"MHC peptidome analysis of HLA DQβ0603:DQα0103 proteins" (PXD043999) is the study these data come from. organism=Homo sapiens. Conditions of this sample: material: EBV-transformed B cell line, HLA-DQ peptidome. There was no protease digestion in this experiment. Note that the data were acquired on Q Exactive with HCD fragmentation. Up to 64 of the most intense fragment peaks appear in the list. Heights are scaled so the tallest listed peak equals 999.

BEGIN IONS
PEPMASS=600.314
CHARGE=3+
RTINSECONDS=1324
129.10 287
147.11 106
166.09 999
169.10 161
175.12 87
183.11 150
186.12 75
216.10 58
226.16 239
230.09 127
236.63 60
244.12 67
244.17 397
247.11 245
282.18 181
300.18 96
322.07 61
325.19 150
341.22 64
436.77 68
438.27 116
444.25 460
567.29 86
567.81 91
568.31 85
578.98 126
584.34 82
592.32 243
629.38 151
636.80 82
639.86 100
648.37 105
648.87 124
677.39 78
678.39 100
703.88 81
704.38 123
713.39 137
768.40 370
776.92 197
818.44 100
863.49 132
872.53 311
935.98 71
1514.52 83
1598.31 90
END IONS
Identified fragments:
m/z 129.10: y1-H2O
m/z 147.11: y1
m/z 183.11: b2-CH4SO
m/z 226.16: y2-H2O
m/z 244.17: y2
m/z 247.11: b2
m/z 436.77: y7++
m/z 567.29: y14+++
m/z 578.98: p-CH4SO+++
m/z 584.34: y10++
m/z 629.38: internal PKFQK
m/z 639.86: y11-NH3++
m/z 648.37: y11++
m/z 648.87: y11++ iso1
m/z 703.88: y12-H2O++
m/z 704.38: y12-NH3++
m/z 768.40: y13-NH3++
m/z 776.92: y13++
m/z 872.53: y7
Proposed peptide: VM(+15.99)QEQGTHPKFQKPK - 90%
PTMs: oxidation on M2; Calculated monoisotopic mass: 1797.9196 Da; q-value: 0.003; Organism: Homo sapiens; Order not fixed by the main ion series: Q3-E4, G6-H8, P9-K13